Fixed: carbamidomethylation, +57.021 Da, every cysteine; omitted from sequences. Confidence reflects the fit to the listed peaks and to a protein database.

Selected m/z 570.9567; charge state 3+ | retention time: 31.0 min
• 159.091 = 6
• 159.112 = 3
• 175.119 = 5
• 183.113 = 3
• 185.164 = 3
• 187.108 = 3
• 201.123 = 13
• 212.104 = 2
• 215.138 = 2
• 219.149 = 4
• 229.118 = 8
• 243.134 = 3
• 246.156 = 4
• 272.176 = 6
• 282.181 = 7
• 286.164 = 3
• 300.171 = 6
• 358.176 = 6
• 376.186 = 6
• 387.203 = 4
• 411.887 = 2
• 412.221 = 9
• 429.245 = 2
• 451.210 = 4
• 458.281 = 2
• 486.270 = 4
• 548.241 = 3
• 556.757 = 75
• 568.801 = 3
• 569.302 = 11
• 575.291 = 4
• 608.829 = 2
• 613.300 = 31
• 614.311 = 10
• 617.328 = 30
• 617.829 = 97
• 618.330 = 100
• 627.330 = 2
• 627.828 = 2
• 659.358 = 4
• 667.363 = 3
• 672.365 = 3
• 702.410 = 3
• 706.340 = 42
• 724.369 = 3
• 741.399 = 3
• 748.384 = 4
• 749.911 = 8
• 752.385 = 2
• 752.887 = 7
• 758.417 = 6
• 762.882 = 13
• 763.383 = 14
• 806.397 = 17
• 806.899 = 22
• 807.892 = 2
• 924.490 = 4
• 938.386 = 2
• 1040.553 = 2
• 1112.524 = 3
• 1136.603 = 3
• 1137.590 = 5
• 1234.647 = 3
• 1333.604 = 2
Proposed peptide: VSLWIPNPNDERDR - 99%
Modified residues: none
Elemental formula: C74H115N23O24
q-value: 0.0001
Species: Ferrimicrobium acidiphilum
Precursor neutral mass: 1709.848 Da
Peak identities: 159.091 [immonium W], 159.112 [a2], 175.119 [y1], 187.108 [b2], 282.181 [b3-18], 387.203 [internal-SLW], 451.210 [y7^2], 486.270 [b4], 548.241 [y9-17^2], 556.757 [y9^2], 575.291 [y4], 613.300 [y10^2], 706.340 [y11^2], 762.882 [y12^2], 763.383 [y12^2 13C], 806.397 [y13^2], 806.899 [y13^2 13C]

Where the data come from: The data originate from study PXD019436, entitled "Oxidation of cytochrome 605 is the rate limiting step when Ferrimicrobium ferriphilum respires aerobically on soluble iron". Sample origin: Ferrimicrobium acidiphilum DSM 19497. The study asks which respiratory proteins let the acidophilic actinobacterium Ferrimicrobium acidiphilum oxidise extracellular ferrous iron, combining in situ absorbance kinetics on intact cells with genomic and proteomic analysis. For the proteome, a single cell pellet was digested and fractionated offline into 12 fractions, each analysed by LC-MS/MS. The sample: strain: DSM 19497; material: cells. enzyme=trypsin. Fragment spectra were generated by HCD and measured on Orbitrap Fusion.